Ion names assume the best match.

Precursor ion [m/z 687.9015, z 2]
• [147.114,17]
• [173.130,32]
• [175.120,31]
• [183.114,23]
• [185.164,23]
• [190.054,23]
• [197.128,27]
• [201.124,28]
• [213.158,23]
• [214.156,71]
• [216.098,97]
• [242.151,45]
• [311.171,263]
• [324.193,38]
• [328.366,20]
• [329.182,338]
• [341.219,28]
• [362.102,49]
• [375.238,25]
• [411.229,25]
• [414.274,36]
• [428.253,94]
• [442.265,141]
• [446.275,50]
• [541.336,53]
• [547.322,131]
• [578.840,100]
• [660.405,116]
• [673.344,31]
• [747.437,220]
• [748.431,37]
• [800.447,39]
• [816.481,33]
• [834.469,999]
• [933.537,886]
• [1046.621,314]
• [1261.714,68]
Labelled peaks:
175.120: y1 +R
375.238: y3 +SL
446.275: y4 +A
547.322: y5 +T
660.405: y6 +I
747.437: y7 +S
834.469: y8 +S
933.537: y9 +V
1046.621: y10 +I
1261.714: y12 +SQ
201.124: b2 +IS
329.182: b3 +Q
442.265: b4 +I
541.336: b5 +V
578.840: y11-H2O(2+)
183.114: b2-H2O
311.171: b3-H2O
173.130: a2
414.274: a4
185.164: internal-IV-CO
213.158: internal-IV
214.156: internal-QI-CO
216.098: internal-SQ
242.151: internal-QI
341.219: internal-QIV
428.253: internal-SQIV
Call: ISQIVSSITASLR
Probability correct: 0.99
Alternative assignments: none
PTMs: none
Calculated mass: 1373.7878 Da
Error: +0.4 ppm
Explained intensity: 93%
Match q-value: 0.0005
Cleavage: one end was not made by the enzyme
Residues the ladder does not order: S11-L12

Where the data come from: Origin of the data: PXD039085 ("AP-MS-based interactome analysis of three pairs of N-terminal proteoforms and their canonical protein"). The sample originates from Homo sapiens. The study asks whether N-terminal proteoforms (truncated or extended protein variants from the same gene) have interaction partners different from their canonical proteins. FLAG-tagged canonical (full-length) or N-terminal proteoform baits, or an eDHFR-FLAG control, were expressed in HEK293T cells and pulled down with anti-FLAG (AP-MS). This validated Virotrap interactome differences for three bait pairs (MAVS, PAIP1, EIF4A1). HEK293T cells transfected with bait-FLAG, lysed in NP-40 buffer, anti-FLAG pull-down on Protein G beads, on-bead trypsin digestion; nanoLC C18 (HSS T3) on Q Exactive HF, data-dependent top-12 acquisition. Experimental condition: strain: HEK293T; material: cells (anti-FLAG pull-down from lysate); treatment: bait PAIP1-FLAG canonical (full-length). Digest: trypsin. MS2 spectra: HCD, acquired on Q Exactive HF.